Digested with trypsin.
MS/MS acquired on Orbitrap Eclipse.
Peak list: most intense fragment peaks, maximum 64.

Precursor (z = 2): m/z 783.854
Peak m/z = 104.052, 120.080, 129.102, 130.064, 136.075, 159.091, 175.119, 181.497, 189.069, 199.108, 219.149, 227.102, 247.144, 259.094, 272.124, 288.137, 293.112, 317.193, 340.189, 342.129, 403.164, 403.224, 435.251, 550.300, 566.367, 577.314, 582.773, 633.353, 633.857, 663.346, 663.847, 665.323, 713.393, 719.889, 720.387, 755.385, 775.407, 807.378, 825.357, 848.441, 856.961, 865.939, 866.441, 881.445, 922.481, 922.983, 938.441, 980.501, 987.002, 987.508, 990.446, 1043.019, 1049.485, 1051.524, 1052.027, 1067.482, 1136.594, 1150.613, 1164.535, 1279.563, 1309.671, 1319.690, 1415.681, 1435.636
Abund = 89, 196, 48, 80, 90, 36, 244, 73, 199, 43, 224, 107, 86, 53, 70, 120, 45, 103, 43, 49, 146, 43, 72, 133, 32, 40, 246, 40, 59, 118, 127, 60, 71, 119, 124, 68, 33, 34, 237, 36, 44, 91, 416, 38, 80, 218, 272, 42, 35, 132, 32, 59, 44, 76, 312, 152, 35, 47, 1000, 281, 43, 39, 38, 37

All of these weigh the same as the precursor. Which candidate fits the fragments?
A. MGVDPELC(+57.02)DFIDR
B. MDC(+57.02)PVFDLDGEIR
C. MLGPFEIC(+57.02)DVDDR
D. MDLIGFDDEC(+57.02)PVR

MGVDPELC(+57.02)DFIDR, listed as A. How many b and y ions does each candidate match? 12 for A, 2 for B, 2 for C and 2 for D.

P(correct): 0.99
Interpreted peaks:
imm(M): 104.052
imm(F): 120.080
y1: 175.119
b2: 189.069
int PE-CO: 199.108
int PE: 227.102
int GVD: 272.124
b3: 288.137
int PEL: 340.189
int DPE: 342.129
b4: 403.164
y4: 550.300
y9++: 582.773
y5: 665.323
y6: 825.357
y7: 938.441
y8: 1067.482
y9: 1164.535
y10: 1279.563